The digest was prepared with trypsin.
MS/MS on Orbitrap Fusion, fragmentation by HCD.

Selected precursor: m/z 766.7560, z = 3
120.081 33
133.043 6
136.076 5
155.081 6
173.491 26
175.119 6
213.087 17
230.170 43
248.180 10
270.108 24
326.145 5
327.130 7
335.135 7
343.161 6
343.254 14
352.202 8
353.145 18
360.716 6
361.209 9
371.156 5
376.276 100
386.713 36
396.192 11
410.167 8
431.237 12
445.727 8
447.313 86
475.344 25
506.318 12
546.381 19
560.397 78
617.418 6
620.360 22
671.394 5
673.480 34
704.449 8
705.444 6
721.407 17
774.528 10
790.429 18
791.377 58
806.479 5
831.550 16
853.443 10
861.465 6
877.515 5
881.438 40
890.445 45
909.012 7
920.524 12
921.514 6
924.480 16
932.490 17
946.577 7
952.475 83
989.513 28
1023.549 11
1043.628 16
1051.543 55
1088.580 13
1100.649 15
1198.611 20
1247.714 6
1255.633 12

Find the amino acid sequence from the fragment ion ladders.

The neutral mass is 2297.246 Da for the 3+ precursor at m/z 766.7560.

y series read C-terminus first; origin at water plus a proton (19.018):
y1 376.276: +357.258 = K(+229.16)
y2 447.313: +71.037 = A
y3 560.397: +113.084 = L/I
y4 673.480: +113.083 = L/I
y5 774.528: +101.048 = T
y6 831.550: +57.022 = G
y7 946.577: +115.027 = D
y8 1043.628: +97.051 = P
y9 1100.649: +57.021 = G
y10 1247.714: +147.065 = F
Whole peptide (MH+) minus the last y ion: 1050.54 = an unassigned stretch

Here is the b series, read from the N-terminus and starting from a proton (1.007):
b1 343.254: +342.247 = L/I with the terminal +229.16
b2 506.318: +163.064 = Y
b3 620.360: +114.042 = N
b4 721.407: +101.047 = T
b5 881.438: +160.031 = C(+57.02)
b6 952.475: +71.037 = A
b7 1051.543: +99.068 = V
b8 1198.611: +147.068 = F
b9 1255.633: +57.022 = G

matched_peptide = (tmt)-LYNTC(cam)AVFGPDGTLLAK(tmt); calculated_mass = 2297.250 Da. Telling L from I takes more than these masses.

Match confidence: 0.99
Ion assignments:
mz,ion
120.08,immonium F
133.04,immonium C(cam)
136.08,immonium Y
155.08,int GP
213.09,int PD
230.17,intact tag
270.11,int GPD
327.13,int GPDG
343.25,b1
371.16,int PDGT
376.28,y1
447.31,y2
506.32,b2
560.40,y3
620.36,b3
673.48,y4
721.41,b4
774.53,y5
831.55,y6
853.44,a5
881.44,b5
924.48,a6
946.58,y7
952.48,b6
1023.55,a7
1043.63,y8
1051.54,b7
1100.65,y9
1198.61,b8
1247.71,y10
1255.63,b9